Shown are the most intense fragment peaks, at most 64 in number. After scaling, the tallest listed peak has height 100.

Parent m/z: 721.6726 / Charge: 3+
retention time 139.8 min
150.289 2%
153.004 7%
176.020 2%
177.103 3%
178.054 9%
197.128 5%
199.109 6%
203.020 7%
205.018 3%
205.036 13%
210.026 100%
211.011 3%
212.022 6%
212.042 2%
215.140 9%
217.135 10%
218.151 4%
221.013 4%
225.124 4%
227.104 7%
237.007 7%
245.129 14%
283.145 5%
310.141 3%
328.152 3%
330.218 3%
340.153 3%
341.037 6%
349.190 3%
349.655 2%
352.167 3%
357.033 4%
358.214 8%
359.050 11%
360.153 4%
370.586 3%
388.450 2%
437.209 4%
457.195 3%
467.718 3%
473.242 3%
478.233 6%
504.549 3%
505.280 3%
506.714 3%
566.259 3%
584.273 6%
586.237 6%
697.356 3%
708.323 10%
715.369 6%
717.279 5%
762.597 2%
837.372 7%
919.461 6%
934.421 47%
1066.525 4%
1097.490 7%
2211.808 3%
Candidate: ELDPFIFGFYPETEEMAK - 0.99
Mods: none | Intensity explained: 39% | Bonds covered: 9 of 17 | Protein: Large ribosomal subunit protein uL4m (LtaPh_1112600, A0A640KBE3) | Order not shown by the fragments: E1-I6, F7-G8, T13-E14, A17-K18
Peak annotations: a2 = 215.140 | y2 = 218.151 | b2-18 = 225.124 | internal PET-18 = 310.141 | internal PET = 328.152 | b3-18 = 340.153 | y3 = 349.190 | internal FGF = 352.167 | internal PFI = 358.214 | b4-18 = 437.209 | internal PETE = 457.195 | y8^2+ = 467.718 | internal LDPF = 473.242 | y4 = 478.233 | internal PFIF = 505.280 | b5-18 = 584.273 | internal PETEE = 586.237 | b6-18 = 697.356 | y6 = 708.323 | b6 = 715.369 | internal PETEEM = 717.279 | y7 = 837.372 | b8 = 919.461 | y8 = 934.421 | b9 = 1066.525 | y9 = 1097.490

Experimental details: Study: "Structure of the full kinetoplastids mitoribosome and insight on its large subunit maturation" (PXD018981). The study covers Leishmania tarentolae and Trypanosoma cruzi cruzi. Proteins precipitated in cold ammonium acetate/methanol, digested with trypsin, analysed by nanoLC-MS/MS on a Q Exactive Plus with EASY-nanoLC 1000, label-free. Proteolytic enzyme: trypsin.